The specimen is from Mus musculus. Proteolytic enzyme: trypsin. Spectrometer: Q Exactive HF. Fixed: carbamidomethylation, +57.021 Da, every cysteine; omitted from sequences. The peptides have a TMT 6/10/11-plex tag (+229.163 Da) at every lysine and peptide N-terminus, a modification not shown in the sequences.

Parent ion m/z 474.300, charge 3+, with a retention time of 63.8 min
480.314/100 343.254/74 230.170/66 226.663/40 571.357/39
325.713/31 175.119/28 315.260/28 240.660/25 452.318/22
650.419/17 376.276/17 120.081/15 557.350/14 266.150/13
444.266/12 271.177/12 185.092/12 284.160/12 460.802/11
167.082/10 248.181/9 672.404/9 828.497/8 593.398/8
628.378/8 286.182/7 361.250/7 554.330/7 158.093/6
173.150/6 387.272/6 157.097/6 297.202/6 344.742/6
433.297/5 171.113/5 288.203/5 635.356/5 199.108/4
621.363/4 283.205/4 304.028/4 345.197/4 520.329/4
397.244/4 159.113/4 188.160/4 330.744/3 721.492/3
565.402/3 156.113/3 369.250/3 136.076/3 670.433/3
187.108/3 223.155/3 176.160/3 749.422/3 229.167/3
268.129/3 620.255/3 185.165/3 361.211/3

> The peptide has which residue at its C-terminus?
R (arginine).

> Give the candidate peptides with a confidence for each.
  LHLGVTPSVLR (almost certain)

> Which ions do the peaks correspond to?
175.119,y(1)
288.203,y(2)
387.272,y(3)
571.357,y(5)
286.182,y(5)^2+
672.404,y(6)
828.497,y(8)
343.254,b(1)
480.314,b(2)
240.660,b(2)^2+
593.398,b(3)
297.202,b(3)^2+
650.419,b(4)
325.713,b(4)^2+
158.093,y(1)-17
271.177,y(2)-17
554.330,y(5)-17
315.260,a(1)
452.318,a(2)
565.402,a(3)
157.097,internal GV
159.113,internal SV-28
167.082,internal PS-18
171.113,internal LG
185.092,internal PS
187.108,internal SV
199.108,internal TP
266.150,internal PSV-18
284.160,internal PSV
397.244,internal PSVL
230.170,whole tag